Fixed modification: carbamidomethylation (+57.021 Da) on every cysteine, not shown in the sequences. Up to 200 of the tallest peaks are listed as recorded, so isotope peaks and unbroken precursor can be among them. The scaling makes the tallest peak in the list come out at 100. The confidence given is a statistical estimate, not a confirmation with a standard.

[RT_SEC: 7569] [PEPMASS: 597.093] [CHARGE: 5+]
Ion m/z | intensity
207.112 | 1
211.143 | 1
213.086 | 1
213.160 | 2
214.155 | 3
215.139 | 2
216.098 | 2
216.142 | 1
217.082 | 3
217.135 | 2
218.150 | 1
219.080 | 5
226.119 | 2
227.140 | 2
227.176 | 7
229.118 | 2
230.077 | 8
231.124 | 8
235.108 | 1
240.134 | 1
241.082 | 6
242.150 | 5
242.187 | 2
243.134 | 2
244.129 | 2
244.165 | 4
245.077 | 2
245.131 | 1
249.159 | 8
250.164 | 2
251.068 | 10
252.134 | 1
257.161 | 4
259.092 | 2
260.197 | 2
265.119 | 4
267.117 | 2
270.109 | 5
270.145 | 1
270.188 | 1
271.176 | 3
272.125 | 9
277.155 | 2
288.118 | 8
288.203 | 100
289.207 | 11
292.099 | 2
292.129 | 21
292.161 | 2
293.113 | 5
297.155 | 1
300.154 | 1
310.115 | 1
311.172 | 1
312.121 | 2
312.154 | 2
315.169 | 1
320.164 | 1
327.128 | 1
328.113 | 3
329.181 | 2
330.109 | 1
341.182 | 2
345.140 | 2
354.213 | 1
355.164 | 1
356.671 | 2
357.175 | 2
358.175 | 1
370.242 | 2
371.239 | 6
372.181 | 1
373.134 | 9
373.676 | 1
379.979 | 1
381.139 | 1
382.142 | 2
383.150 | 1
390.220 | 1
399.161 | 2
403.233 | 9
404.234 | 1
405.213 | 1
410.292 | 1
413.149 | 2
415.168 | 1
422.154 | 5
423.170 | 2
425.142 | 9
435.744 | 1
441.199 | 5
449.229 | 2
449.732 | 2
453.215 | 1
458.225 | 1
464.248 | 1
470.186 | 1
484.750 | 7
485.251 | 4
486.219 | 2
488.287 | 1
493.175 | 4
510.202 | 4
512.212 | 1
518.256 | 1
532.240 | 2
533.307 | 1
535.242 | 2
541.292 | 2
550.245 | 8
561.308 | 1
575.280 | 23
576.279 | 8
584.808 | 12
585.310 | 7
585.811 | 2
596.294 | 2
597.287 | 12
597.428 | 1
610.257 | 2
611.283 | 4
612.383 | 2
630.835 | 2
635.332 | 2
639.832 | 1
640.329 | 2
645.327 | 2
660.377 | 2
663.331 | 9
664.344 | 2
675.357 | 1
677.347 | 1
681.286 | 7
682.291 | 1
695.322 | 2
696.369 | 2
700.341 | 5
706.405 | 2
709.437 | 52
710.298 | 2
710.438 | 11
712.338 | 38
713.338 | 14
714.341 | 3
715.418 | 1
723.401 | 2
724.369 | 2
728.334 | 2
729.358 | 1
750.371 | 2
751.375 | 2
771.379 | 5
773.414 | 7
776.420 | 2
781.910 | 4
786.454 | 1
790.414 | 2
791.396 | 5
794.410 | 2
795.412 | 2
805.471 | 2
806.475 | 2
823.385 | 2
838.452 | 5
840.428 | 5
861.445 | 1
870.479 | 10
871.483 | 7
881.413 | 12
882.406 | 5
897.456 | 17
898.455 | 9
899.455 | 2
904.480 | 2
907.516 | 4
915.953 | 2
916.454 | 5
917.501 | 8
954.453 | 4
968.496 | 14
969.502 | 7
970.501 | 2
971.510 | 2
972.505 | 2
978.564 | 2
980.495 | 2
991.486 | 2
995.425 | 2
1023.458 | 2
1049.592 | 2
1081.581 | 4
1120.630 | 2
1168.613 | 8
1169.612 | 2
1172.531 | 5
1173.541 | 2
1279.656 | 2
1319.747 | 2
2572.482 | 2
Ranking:
- AEAESMYQIKYEELQSLAGKHGDDLR - 0.90
Theoretical neutral mass: 2980.4237 Da; Explained intensity: 53%; Bond coverage: 13 of 25; Protein: Keratin, type II cytoskeletal 8 (KRT8, P05787)
Annotated peaks:
288.203  y2
403.233  y3
518.256  y4
575.280  y5
712.338  y6
356.671  y6++
840.428  y7
897.456  y8
449.229  y8++
968.496  y9
484.750  y9++
1081.581  y10
541.292  y10++
1168.613  y11
584.808  y11++
915.953  y16++
272.125  b3
1023.458  b9
271.176  y2-NH3
695.322  y6-NH3
1279.656  y12-NH3
639.832  y12-H2O++
640.329  y12-NH3++
696.369  y13-H2O++
470.186  b5-H2O
244.129  a3
214.155  QI-CO internal
215.139  EL-CO internal
216.098  QS internal
217.082  ES internal
219.080  SM internal
229.118  DL internal
241.082  EE-H2O internal
242.150  QI internal
242.187  IK internal
243.134  EL internal
257.161  AGK internal
259.092  EE internal
265.119  YE-CO internal
270.109  AES-H2O internal
288.118  AES internal
292.129  YQ internal
293.113  YE internal
310.115  HGD internal
311.172  LQS-H2O internal
329.181  LQS internal
382.142  SMY internal
405.213  YQI internal
422.154  YEE internal
423.170  MYQ internal
425.142  HGDD internal
458.225  ELQS internal
510.202  SMYQ internal
533.307  YQIK internal
535.242  YEEL internal
289.207  y2 13C
357.175  y6++ 13C
404.234  y3 13C
449.732  y8++ 13C
485.251  y9++ 13C
576.279  y5 13C
585.310  y11++ 13C
585.811  y11++ 13C2
713.338  y6 13C
714.341  y6 13C2
898.455  y8 13C
899.455  y8 13C2
969.502  y9 13C
970.501  y9 13C2
971.510  y9 13C3
1169.612  y11 13C

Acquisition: Organism of origin: Homo sapiens. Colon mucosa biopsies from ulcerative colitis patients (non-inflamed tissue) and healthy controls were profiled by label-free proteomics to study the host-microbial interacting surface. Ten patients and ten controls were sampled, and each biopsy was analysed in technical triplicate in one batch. Recorded for this sample: material: colon mucosa biopsy (sigmoid); clinical group: ulcerative colitis (non-inflamed tissue); method: nanoLC C18, Q Exactive Plus, positive DDA, label-free. Protease for the digest: trypsin. The peptide ions were fragmented by HCD.